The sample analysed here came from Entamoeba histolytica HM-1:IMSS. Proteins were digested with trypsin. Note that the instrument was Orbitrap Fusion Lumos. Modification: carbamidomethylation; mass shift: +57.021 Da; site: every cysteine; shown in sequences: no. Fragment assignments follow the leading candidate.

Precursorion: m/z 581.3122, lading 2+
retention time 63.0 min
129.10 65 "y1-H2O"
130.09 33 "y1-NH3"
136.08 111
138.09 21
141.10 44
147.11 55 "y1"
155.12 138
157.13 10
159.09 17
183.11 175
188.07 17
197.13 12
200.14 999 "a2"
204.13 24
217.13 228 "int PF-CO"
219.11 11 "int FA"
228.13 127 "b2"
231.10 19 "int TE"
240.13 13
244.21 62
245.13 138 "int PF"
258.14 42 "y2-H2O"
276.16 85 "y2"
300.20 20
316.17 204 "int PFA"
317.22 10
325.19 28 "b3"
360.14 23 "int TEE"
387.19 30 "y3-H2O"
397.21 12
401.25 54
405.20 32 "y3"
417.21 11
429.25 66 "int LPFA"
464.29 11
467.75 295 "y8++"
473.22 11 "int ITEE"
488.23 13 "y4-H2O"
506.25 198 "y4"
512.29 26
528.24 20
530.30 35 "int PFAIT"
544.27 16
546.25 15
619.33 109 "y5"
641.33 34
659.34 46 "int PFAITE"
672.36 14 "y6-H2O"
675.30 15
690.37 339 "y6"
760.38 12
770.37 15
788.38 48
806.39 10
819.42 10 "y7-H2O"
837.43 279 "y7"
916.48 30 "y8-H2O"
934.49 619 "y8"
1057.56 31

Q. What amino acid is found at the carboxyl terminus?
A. Lysine (K)

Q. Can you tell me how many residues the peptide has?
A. It has 10 residues.

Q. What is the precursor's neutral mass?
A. Evaluating 2 × (m/z − 1.00728) gives 1160.610 Da.

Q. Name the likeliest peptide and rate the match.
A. NLPFAITEEK, probability 0.99

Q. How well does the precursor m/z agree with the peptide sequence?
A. Taking 581.3111 as the calculated m/z, the error equals +1.8 ppm.

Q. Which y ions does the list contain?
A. y1, y2, y3, y4, y5, y6, y7 and y8.

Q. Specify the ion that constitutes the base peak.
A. mz=200.14; ion=a2; description=the first 2 residues (NL), charge 1+, minus CO